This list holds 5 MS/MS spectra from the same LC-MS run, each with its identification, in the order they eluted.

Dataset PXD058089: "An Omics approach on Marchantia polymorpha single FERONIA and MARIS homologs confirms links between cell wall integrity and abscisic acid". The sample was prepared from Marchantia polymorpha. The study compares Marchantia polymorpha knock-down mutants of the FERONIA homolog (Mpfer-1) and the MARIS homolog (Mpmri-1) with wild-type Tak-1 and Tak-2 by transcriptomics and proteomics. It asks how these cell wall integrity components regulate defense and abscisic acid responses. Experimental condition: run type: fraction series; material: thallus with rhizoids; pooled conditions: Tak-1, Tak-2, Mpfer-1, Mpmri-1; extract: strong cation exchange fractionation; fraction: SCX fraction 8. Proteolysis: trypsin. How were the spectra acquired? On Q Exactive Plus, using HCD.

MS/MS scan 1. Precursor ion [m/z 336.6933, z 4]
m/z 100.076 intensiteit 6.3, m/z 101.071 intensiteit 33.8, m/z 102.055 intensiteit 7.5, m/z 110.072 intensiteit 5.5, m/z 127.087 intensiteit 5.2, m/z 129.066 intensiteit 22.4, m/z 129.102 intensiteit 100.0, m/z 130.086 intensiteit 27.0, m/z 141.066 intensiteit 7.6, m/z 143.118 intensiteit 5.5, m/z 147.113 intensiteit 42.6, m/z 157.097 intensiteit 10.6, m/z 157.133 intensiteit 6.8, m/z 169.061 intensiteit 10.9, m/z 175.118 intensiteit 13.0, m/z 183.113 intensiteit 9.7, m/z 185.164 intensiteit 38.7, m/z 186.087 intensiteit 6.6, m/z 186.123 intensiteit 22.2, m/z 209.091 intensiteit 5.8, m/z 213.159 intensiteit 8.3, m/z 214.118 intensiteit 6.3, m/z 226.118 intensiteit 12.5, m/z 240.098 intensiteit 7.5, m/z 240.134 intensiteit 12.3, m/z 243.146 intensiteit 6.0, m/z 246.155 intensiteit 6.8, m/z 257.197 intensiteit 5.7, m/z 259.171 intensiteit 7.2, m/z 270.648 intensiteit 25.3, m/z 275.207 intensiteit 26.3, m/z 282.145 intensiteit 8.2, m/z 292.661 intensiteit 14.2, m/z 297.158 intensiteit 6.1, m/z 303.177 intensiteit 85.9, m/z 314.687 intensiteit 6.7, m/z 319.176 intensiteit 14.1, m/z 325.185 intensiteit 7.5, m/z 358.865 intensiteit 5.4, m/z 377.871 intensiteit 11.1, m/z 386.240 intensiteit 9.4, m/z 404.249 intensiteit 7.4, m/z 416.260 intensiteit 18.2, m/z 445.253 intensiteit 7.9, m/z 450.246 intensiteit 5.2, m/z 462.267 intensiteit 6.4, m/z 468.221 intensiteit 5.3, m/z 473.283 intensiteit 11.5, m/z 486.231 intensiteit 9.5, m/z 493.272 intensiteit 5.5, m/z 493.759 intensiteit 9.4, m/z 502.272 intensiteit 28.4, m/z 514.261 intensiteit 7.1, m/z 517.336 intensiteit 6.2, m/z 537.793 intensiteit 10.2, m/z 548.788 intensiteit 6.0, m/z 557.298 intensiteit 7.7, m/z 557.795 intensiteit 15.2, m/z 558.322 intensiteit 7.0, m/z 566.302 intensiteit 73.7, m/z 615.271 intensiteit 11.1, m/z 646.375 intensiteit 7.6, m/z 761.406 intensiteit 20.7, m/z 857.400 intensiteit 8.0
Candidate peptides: {"IVGANKDELEKK": 0.99}
Molecular formula: C58H102N16O20
Bonds covered: 10 of 11
Fragment ions:
m/z 100.076 intensiteit 6.3 = unknown, m/z 101.071 intensiteit 33.8 = unknown, m/z 102.055 intensiteit 7.5 = imm E, m/z 110.072 intensiteit 5.5 = unknown, m/z 127.087 intensiteit 5.2 = unknown, m/z 129.066 intensiteit 22.4 = unknown, m/z 129.102 intensiteit 100.0 = y1-H2O, m/z 130.086 intensiteit 27.0 = y1-NH3, m/z 141.066 intensiteit 7.6 = unknown, m/z 143.118 intensiteit 5.5 = unknown, m/z 147.113 intensiteit 42.6 = y1, m/z 157.097 intensiteit 10.6 = unknown, m/z 157.133 intensiteit 6.8 = unknown, m/z 169.061 intensiteit 10.9 = unknown, m/z 175.118 intensiteit 13.0 = unknown, m/z 183.113 intensiteit 9.7 = unknown, m/z 185.164 intensiteit 38.7 = a2, m/z 186.087 intensiteit 6.6 = unknown, m/z 186.123 intensiteit 22.2 = unknown, m/z 209.091 intensiteit 5.8 = unknown, m/z 213.159 intensiteit 8.3 = b2, m/z 214.118 intensiteit 6.3 = unknown, m/z 226.118 intensiteit 12.5 = unknown, m/z 240.098 intensiteit 7.5 = unknown, m/z 240.134 intensiteit 12.3 = unknown, m/z 243.146 intensiteit 6.0 = unknown, m/z 246.155 intensiteit 6.8 = unknown, m/z 257.197 intensiteit 5.7 = y2-H2O, m/z 259.171 intensiteit 7.2 = y4^2+, m/z 270.648 intensiteit 25.3 = unknown, m/z 275.207 intensiteit 26.3 = y2, m/z 282.145 intensiteit 8.2 = unknown, m/z 292.661 intensiteit 14.2 = unknown, m/z 297.158 intensiteit 6.1 = unknown, m/z 303.177 intensiteit 85.9 = unknown, m/z 314.687 intensiteit 6.7 = y5-H2O^2+, m/z 319.176 intensiteit 14.1 = unknown, m/z 325.185 intensiteit 7.5 = unknown, m/z 358.865 intensiteit 5.4 = y9^3+, m/z 377.871 intensiteit 11.1 = y10^3+, m/z 386.240 intensiteit 9.4 = y3-H2O, m/z 404.249 intensiteit 7.4 = y3, m/z 416.260 intensiteit 18.2 = unknown, m/z 445.253 intensiteit 7.9 = y7^2+, m/z 450.246 intensiteit 5.2 = unknown, m/z 462.267 intensiteit 6.4 = unknown, m/z 468.221 intensiteit 5.3 = unknown, m/z 473.283 intensiteit 11.5 = unknown, m/z 486.231 intensiteit 9.5 = unknown, m/z 493.272 intensiteit 5.5 = y8-H2O^2+, m/z 493.759 intensiteit 9.4 = y8-NH3^2+, m/z 502.272 intensiteit 28.4 = y8^2+, m/z 514.261 intensiteit 7.1 = unknown, m/z 517.336 intensiteit 6.2 = y4, m/z 537.793 intensiteit 10.2 = y9^2+, m/z 548.788 intensiteit 6.0 = unknown, m/z 557.298 intensiteit 7.7 = y10-H2O^2+, m/z 557.795 intensiteit 15.2 = y10-NH3^2+, m/z 558.322 intensiteit 7.0 = unknown, m/z 566.302 intensiteit 73.7 = y10^2+, m/z 615.271 intensiteit 11.1 = unknown, m/z 646.375 intensiteit 7.6 = y5, m/z 761.406 intensiteit 20.7 = y6, m/z 857.400 intensiteit 8.0 = unknown

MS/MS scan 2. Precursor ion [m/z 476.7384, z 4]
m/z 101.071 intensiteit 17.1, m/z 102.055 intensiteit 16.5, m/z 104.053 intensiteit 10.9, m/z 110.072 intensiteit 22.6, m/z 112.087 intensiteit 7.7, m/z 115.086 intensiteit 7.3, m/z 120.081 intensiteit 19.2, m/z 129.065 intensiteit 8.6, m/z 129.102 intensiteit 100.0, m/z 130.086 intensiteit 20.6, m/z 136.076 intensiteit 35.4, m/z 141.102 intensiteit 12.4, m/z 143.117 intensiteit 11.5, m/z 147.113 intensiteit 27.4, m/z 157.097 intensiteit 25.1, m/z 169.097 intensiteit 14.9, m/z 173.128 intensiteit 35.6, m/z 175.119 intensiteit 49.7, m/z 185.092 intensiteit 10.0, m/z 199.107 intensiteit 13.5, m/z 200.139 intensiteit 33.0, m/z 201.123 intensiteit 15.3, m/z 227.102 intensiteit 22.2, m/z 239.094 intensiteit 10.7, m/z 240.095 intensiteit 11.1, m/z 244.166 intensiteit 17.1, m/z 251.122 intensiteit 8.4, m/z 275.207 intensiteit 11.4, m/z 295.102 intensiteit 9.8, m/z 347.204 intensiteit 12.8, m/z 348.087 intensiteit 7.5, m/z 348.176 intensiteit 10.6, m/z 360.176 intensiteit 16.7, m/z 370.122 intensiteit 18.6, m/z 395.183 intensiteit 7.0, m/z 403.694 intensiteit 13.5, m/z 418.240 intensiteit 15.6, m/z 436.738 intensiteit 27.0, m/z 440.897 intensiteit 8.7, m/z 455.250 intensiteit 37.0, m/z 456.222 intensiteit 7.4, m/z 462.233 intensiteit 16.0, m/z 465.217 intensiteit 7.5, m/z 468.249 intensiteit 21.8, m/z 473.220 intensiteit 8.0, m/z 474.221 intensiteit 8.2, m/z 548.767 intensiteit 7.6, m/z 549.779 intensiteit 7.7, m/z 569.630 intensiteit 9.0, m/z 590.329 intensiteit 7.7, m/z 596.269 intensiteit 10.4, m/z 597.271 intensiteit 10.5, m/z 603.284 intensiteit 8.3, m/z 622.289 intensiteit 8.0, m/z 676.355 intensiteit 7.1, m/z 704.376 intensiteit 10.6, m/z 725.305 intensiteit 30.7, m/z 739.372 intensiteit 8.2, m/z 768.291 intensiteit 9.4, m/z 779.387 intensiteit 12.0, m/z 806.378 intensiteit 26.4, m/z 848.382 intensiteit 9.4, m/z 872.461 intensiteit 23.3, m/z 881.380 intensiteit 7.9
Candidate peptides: {"SPLAHGDQPEPANSMKPK": 0.90}
Molecular formula: C81H130N24O27S
Bonds covered: 7 of 17
Fragment ions:
m/z 101.071 intensiteit 17.1 = imm Q, m/z 102.055 intensiteit 16.5 = imm E, m/z 104.053 intensiteit 10.9 = imm M, m/z 110.072 intensiteit 22.6 = imm H, m/z 112.087 intensiteit 7.7 = unknown, m/z 115.086 intensiteit 7.3 = unknown, m/z 120.081 intensiteit 19.2 = unknown, m/z 129.065 intensiteit 8.6 = unknown, m/z 129.102 intensiteit 100.0 = y1-H2O, m/z 130.086 intensiteit 20.6 = y1-NH3, m/z 136.076 intensiteit 35.4 = unknown, m/z 141.102 intensiteit 12.4 = unknown, m/z 143.117 intensiteit 11.5 = unknown, m/z 147.113 intensiteit 27.4 = y1, m/z 157.097 intensiteit 25.1 = a2, m/z 169.097 intensiteit 14.9 = unknown, m/z 173.128 intensiteit 35.6 = unknown, m/z 175.119 intensiteit 49.7 = unknown, m/z 185.092 intensiteit 10.0 = b2, m/z 199.107 intensiteit 13.5 = unknown, m/z 200.139 intensiteit 33.0 = unknown, m/z 201.123 intensiteit 15.3 = unknown, m/z 227.102 intensiteit 22.2 = unknown, m/z 239.094 intensiteit 10.7 = unknown, m/z 240.095 intensiteit 11.1 = unknown, m/z 244.166 intensiteit 17.1 = y2, m/z 251.122 intensiteit 8.4 = unknown, m/z 275.207 intensiteit 11.4 = unknown, m/z 295.102 intensiteit 9.8 = unknown, m/z 347.204 intensiteit 12.8 = unknown, m/z 348.087 intensiteit 7.5 = unknown, m/z 348.176 intensiteit 10.6 = unknown, m/z 360.176 intensiteit 16.7 = unknown, m/z 370.122 intensiteit 18.6 = unknown, m/z 395.183 intensiteit 7.0 = b8-NH3^2+, m/z 403.694 intensiteit 13.5 = b8^2+, m/z 418.240 intensiteit 15.6 = unknown, m/z 436.738 intensiteit 27.0 = y8^2+, m/z 440.897 intensiteit 8.7 = unknown, m/z 455.250 intensiteit 37.0 = unknown, m/z 456.222 intensiteit 7.4 = unknown, m/z 462.233 intensiteit 16.0 = unknown, m/z 465.217 intensiteit 7.5 = unknown, m/z 468.249 intensiteit 21.8 = unknown, m/z 473.220 intensiteit 8.0 = unknown, m/z 474.221 intensiteit 8.2 = unknown, m/z 548.767 intensiteit 7.6 = unknown, m/z 549.779 intensiteit 7.7 = y10^2+, m/z 569.630 intensiteit 9.0 = unknown, m/z 590.329 intensiteit 7.7 = y5, m/z 596.269 intensiteit 10.4 = int PEPANS, m/z 597.271 intensiteit 10.5 = unknown, m/z 603.284 intensiteit 8.3 = unknown, m/z 622.289 intensiteit 8.0 = unknown, m/z 676.355 intensiteit 7.1 = unknown, m/z 704.376 intensiteit 10.6 = y6, m/z 725.305 intensiteit 30.7 = unknown, m/z 739.372 intensiteit 8.2 = unknown, m/z 768.291 intensiteit 9.4 = unknown, m/z 779.387 intensiteit 12.0 = unknown, m/z 806.378 intensiteit 26.4 = b8, m/z 848.382 intensiteit 9.4 = unknown, m/z 872.461 intensiteit 23.3 = y8, m/z 881.380 intensiteit 7.9 = unknown

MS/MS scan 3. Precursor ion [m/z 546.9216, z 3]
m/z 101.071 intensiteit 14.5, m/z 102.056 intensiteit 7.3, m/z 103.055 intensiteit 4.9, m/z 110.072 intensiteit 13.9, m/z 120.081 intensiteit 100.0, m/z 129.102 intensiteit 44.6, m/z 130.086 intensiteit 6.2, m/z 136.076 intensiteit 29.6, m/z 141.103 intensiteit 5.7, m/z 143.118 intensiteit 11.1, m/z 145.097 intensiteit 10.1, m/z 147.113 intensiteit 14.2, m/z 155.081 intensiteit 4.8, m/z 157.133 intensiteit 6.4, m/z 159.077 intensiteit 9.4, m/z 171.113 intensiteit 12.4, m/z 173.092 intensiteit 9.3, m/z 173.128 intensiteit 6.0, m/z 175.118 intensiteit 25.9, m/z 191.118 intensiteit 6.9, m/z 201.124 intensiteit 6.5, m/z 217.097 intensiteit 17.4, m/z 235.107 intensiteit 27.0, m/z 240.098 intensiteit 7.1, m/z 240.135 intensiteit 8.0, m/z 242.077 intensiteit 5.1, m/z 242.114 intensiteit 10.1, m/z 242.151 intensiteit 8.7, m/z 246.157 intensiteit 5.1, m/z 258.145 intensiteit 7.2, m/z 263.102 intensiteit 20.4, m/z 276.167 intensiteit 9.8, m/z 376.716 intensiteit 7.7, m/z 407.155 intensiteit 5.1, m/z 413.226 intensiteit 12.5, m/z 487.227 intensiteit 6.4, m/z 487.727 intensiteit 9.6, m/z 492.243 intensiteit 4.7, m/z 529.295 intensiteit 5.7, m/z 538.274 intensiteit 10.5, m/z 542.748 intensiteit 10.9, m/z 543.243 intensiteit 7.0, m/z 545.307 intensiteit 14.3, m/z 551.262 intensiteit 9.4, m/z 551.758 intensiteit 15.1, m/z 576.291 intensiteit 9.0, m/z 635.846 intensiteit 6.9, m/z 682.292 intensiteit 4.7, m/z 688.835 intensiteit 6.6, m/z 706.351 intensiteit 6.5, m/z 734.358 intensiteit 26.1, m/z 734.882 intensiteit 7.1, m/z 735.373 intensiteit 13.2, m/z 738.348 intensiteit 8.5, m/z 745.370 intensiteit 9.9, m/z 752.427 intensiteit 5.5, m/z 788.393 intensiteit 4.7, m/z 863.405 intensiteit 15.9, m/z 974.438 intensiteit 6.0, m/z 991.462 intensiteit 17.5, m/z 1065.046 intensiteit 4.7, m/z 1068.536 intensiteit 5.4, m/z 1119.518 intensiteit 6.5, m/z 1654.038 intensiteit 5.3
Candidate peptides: {"FDSGLQQEGTYHTR": 0.99}
Molecular formula: C70H103N21O25
Bonds covered: 10 of 13
From protein: Uncharacterized protein (AXG93_4525s1070, A0A176WJ75)
Fragment ions:
m/z 101.071 intensiteit 14.5 = imm Q, m/z 102.056 intensiteit 7.3 = imm E, m/z 103.055 intensiteit 4.9 = unknown, m/z 110.072 intensiteit 13.9 = imm H, m/z 120.081 intensiteit 100.0 = imm F, m/z 129.102 intensiteit 44.6 = unknown, m/z 130.086 intensiteit 6.2 = unknown, m/z 136.076 intensiteit 29.6 = imm Y, m/z 141.103 intensiteit 5.7 = unknown, m/z 143.118 intensiteit 11.1 = int GL-CO, m/z 145.097 intensiteit 10.1 = unknown, m/z 147.113 intensiteit 14.2 = unknown, m/z 155.081 intensiteit 4.8 = unknown, m/z 157.133 intensiteit 6.4 = unknown, m/z 159.077 intensiteit 9.4 = int GT, m/z 171.113 intensiteit 12.4 = int GL, m/z 173.092 intensiteit 9.3 = unknown, m/z 173.128 intensiteit 6.0 = unknown, m/z 175.118 intensiteit 25.9 = y1, m/z 191.118 intensiteit 6.9 = unknown, m/z 201.124 intensiteit 6.5 = unknown, m/z 217.097 intensiteit 17.4 = unknown, m/z 235.107 intensiteit 27.0 = a2, m/z 240.098 intensiteit 7.1 = unknown, m/z 240.135 intensiteit 8.0 = int SGL-H2O, m/z 242.077 intensiteit 5.1 = unknown, m/z 242.114 intensiteit 10.1 = unknown, m/z 242.151 intensiteit 8.7 = int LQ, m/z 246.157 intensiteit 5.1 = unknown, m/z 258.145 intensiteit 7.2 = int SGL, m/z 263.102 intensiteit 20.4 = b2, m/z 276.167 intensiteit 9.8 = y2, m/z 376.716 intensiteit 7.7 = unknown, m/z 407.155 intensiteit 5.1 = b4, m/z 413.226 intensiteit 12.5 = y3, m/z 487.227 intensiteit 6.4 = y8-H2O^2+, m/z 487.727 intensiteit 9.6 = y8-NH3^2+, m/z 492.243 intensiteit 4.7 = unknown, m/z 529.295 intensiteit 5.7 = unknown, m/z 538.274 intensiteit 10.5 = unknown, m/z 542.748 intensiteit 10.9 = unknown, m/z 543.243 intensiteit 7.0 = unknown, m/z 545.307 intensiteit 14.3 = unknown, m/z 551.262 intensiteit 9.4 = y9-H2O^2+, m/z 551.758 intensiteit 15.1 = y9-NH3^2+, m/z 576.291 intensiteit 9.0 = y4, m/z 635.846 intensiteit 6.9 = unknown, m/z 682.292 intensiteit 4.7 = b12^2+, m/z 688.835 intensiteit 6.6 = y12^2+, m/z 706.351 intensiteit 6.5 = unknown, m/z 734.358 intensiteit 26.1 = y6, m/z 734.882 intensiteit 7.1 = unknown, m/z 735.373 intensiteit 13.2 = unknown, m/z 738.348 intensiteit 8.5 = unknown, m/z 745.370 intensiteit 9.9 = unknown, m/z 752.427 intensiteit 5.5 = unknown, m/z 788.393 intensiteit 4.7 = unknown, m/z 863.405 intensiteit 15.9 = y7, m/z 974.438 intensiteit 6.0 = y8-NH3, m/z 991.462 intensiteit 17.5 = y8, m/z 1065.046 intensiteit 4.7 = unknown, m/z 1068.536 intensiteit 5.4 = unknown, m/z 1119.518 intensiteit 6.5 = y9, m/z 1654.038 intensiteit 5.3 = unknown

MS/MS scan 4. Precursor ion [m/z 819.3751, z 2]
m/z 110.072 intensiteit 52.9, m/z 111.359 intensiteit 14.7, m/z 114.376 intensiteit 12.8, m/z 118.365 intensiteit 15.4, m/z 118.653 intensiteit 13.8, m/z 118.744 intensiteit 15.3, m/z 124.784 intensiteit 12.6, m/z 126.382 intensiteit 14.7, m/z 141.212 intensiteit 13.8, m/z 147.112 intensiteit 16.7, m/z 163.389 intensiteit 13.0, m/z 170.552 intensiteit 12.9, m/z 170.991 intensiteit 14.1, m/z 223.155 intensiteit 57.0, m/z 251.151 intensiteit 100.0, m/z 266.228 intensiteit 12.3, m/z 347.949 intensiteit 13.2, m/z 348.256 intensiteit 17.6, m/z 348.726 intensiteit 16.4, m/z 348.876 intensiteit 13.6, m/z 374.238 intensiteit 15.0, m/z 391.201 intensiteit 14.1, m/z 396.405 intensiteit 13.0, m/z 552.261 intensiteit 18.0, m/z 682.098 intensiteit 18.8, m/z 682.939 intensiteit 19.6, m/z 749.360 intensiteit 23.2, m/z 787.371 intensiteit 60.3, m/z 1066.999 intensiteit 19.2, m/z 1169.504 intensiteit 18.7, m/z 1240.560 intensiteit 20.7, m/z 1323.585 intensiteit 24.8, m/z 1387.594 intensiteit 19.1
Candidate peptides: {"HLM[Oxidation]ATFGDGC[Carbamidomethyl]SAQVK": 0.90}
Molecular formula: C68H108N20O23S2
Bonds covered: 5 of 14
Fragment ions:
m/z 110.072 intensiteit 52.9 = imm H, m/z 111.359 intensiteit 14.7 = unknown, m/z 114.376 intensiteit 12.8 = unknown, m/z 118.365 intensiteit 15.4 = unknown, m/z 118.653 intensiteit 13.8 = unknown, m/z 118.744 intensiteit 15.3 = unknown, m/z 124.784 intensiteit 12.6 = unknown, m/z 126.382 intensiteit 14.7 = unknown, m/z 141.212 intensiteit 13.8 = unknown, m/z 147.112 intensiteit 16.7 = y1, m/z 163.389 intensiteit 13.0 = unknown, m/z 170.552 intensiteit 12.9 = unknown, m/z 170.991 intensiteit 14.1 = unknown, m/z 223.155 intensiteit 57.0 = a2, m/z 251.151 intensiteit 100.0 = b2, m/z 266.228 intensiteit 12.3 = unknown, m/z 347.949 intensiteit 13.2 = unknown, m/z 348.256 intensiteit 17.6 = unknown, m/z 348.726 intensiteit 16.4 = unknown, m/z 348.876 intensiteit 13.6 = unknown, m/z 374.238 intensiteit 15.0 = y3, m/z 391.201 intensiteit 14.1 = unknown, m/z 396.405 intensiteit 13.0 = unknown, m/z 552.261 intensiteit 18.0 = b5-H2O, m/z 682.098 intensiteit 18.8 = unknown, m/z 682.939 intensiteit 19.6 = unknown, m/z 749.360 intensiteit 23.2 = y7, m/z 787.371 intensiteit 60.3 = precursor-CH4SO^2+, m/z 1066.999 intensiteit 19.2 = unknown, m/z 1169.504 intensiteit 18.7 = unknown, m/z 1240.560 intensiteit 20.7 = y12, m/z 1323.585 intensiteit 24.8 = unknown, m/z 1387.594 intensiteit 19.1 = y13

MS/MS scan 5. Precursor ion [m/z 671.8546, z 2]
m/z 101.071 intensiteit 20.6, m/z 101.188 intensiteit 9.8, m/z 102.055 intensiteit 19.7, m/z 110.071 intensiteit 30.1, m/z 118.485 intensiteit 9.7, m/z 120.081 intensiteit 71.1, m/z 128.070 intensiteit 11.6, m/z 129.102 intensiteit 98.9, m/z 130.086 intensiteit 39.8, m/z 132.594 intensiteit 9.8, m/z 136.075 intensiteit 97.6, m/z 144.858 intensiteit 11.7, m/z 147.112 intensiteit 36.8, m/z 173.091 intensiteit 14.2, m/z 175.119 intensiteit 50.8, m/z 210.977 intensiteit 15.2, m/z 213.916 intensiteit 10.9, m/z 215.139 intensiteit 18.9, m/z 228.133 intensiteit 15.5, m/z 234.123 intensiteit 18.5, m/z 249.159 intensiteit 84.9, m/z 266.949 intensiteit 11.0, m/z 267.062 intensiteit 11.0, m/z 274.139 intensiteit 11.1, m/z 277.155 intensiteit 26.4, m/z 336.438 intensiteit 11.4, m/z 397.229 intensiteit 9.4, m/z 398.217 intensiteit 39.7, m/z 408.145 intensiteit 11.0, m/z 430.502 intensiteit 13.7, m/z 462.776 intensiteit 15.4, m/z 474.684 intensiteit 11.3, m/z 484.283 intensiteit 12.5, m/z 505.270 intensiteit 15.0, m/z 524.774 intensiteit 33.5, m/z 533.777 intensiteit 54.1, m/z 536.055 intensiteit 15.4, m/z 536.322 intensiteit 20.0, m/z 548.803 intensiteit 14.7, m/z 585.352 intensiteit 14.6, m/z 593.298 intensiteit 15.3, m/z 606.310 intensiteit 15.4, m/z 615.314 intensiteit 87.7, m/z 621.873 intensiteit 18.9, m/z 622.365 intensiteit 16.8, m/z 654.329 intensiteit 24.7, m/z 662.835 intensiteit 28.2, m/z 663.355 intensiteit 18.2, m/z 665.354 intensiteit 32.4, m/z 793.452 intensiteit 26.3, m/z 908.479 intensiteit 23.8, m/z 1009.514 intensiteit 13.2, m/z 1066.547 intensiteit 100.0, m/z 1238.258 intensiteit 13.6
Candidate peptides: {"LYGTDKEFTLR": 0.99}
Molecular formula: C61H95N15O19
Bonds covered: 8 of 10
Fragment ions:
m/z 101.071 intensiteit 20.6 = unknown, m/z 101.188 intensiteit 9.8 = unknown, m/z 102.055 intensiteit 19.7 = imm E, m/z 110.071 intensiteit 30.1 = unknown, m/z 118.485 intensiteit 9.7 = unknown, m/z 120.081 intensiteit 71.1 = imm F, m/z 128.070 intensiteit 11.6 = unknown, m/z 129.102 intensiteit 98.9 = unknown, m/z 130.086 intensiteit 39.8 = unknown, m/z 132.594 intensiteit 9.8 = unknown, m/z 136.075 intensiteit 97.6 = imm Y, m/z 144.858 intensiteit 11.7 = unknown, m/z 147.112 intensiteit 36.8 = unknown, m/z 173.091 intensiteit 14.2 = unknown, m/z 175.119 intensiteit 50.8 = y1, m/z 210.977 intensiteit 15.2 = unknown, m/z 213.916 intensiteit 10.9 = unknown, m/z 215.139 intensiteit 18.9 = int TL, m/z 228.133 intensiteit 15.5 = unknown, m/z 234.123 intensiteit 18.5 = unknown, m/z 249.159 intensiteit 84.9 = a2, m/z 266.949 intensiteit 11.0 = unknown, m/z 267.062 intensiteit 11.0 = unknown, m/z 274.139 intensiteit 11.1 = unknown, m/z 277.155 intensiteit 26.4 = b2, m/z 336.438 intensiteit 11.4 = unknown, m/z 397.229 intensiteit 9.4 = y6^2+, m/z 398.217 intensiteit 39.7 = unknown, m/z 408.145 intensiteit 11.0 = unknown, m/z 430.502 intensiteit 13.7 = unknown, m/z 462.776 intensiteit 15.4 = unknown, m/z 474.684 intensiteit 11.3 = unknown, m/z 484.283 intensiteit 12.5 = unknown, m/z 505.270 intensiteit 15.0 = y8^2+, m/z 524.774 intensiteit 33.5 = y9-H2O^2+, m/z 533.777 intensiteit 54.1 = y9^2+, m/z 536.055 intensiteit 15.4 = unknown, m/z 536.322 intensiteit 20.0 = y4, m/z 548.803 intensiteit 14.7 = unknown, m/z 585.352 intensiteit 14.6 = unknown, m/z 593.298 intensiteit 15.3 = unknown, m/z 606.310 intensiteit 15.4 = y10-H2O^2+, m/z 615.314 intensiteit 87.7 = y10^2+, m/z 621.873 intensiteit 18.9 = unknown, m/z 622.365 intensiteit 16.8 = unknown, m/z 654.329 intensiteit 24.7 = unknown, m/z 662.835 intensiteit 28.2 = precursor-H2O^2+, m/z 663.355 intensiteit 18.2 = unknown, m/z 665.354 intensiteit 32.4 = y5, m/z 793.452 intensiteit 26.3 = y6, m/z 908.479 intensiteit 23.8 = y7, m/z 1009.514 intensiteit 13.2 = y8, m/z 1066.547 intensiteit 100.0 = y9, m/z 1238.258 intensiteit 13.6 = unknown